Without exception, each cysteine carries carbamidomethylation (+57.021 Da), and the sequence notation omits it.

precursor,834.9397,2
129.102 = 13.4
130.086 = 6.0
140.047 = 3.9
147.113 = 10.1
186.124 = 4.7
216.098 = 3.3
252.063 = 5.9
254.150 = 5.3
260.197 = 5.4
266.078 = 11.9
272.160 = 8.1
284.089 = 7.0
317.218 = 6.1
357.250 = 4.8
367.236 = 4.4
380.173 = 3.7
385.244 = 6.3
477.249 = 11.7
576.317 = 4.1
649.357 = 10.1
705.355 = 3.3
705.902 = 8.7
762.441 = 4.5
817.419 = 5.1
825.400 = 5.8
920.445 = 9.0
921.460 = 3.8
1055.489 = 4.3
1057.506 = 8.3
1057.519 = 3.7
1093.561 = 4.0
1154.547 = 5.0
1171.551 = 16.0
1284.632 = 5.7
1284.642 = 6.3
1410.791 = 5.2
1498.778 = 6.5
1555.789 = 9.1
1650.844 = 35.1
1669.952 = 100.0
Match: IGTLLNHSQEVCGLK [99%]
PTMs: only the fixed ones
Error: -1.0 ppm
Cleavages seen: 13 of 14
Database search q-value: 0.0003
Source protein: CDC20/Fizzy WD40 domain-containing protein (NEMVEDRAFT_v1g137394, A7SY11)
Residues: 321-335
Precursor neutral mass: 1667.865 Da
Matched peaks: 129.10 y1-H2O, 130.09 y1-NH3, 147.11 y1, 254.15 b3-H2O, 260.20 y2, 272.16 b3, 317.22 y3, 357.25 a4, 367.24 b4-H2O, 385.24 b4, 477.25 y4, 576.32 y5, 705.36 y6, 920.45 y8, 1057.51 y9, 1093.56 b10, 1171.55 y10, 1284.63 y11, 1498.78 y13, 1555.79 y14

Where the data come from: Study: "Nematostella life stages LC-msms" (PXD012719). The sample is from Nematostella vectensis. Enzymatic digestion was performed using trypsin. Instrument | Q Exactive. Peaks come from MaxQuant's processed lists, in which most multiply charged fragments are given as 1+.